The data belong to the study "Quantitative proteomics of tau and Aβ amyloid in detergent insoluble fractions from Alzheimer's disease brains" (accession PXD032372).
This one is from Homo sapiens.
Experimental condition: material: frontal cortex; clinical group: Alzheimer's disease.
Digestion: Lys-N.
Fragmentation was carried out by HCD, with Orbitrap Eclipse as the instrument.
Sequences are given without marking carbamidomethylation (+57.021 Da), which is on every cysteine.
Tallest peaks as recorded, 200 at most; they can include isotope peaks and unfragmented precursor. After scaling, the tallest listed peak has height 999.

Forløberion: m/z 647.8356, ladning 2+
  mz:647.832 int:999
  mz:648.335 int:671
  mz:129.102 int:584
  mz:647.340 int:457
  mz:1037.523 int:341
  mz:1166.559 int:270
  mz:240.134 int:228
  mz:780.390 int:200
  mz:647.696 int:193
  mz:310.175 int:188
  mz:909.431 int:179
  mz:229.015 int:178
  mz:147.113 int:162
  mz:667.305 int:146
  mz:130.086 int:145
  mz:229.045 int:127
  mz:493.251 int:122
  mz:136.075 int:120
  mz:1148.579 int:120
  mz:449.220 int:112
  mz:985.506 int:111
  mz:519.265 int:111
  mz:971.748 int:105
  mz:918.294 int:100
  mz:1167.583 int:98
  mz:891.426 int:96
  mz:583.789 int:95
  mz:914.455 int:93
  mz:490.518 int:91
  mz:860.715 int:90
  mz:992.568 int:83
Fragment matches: y1 +K (147.113) | y2 +Y (310.175) | y6 (667.305) | y7 +L (780.390) | y8 +E (909.431) | y9 +K (1037.523) | y9++ (519.265) | y10 +E (1166.559) | y10++ (583.789) | b8 (914.455) | b9 +A (985.506) | b9++ (493.251) | y1-H2O (129.102) | y1-NH3 (130.086) | y8-H2O (891.426) | b2-H2O (240.134) | b8-NH3++ (449.220) | precursor++ (647.832) | imm. Y (136.075) | precursor++ isotope (648.335)
Plausible peptides: {"KEKELGNDAYK": 0.99}
Modifications: none | Elemental formula: C56H91N15O20 | Calculated monoisotopic mass: 1293.6565 Da | Error: +0.1 ppm | Share of listed intensity explained: 75% | Protein: Stress-induced-phosphoprotein 1 (STIP1, P31948) | Position in protein: 227-237 | Organism: Homo sapiens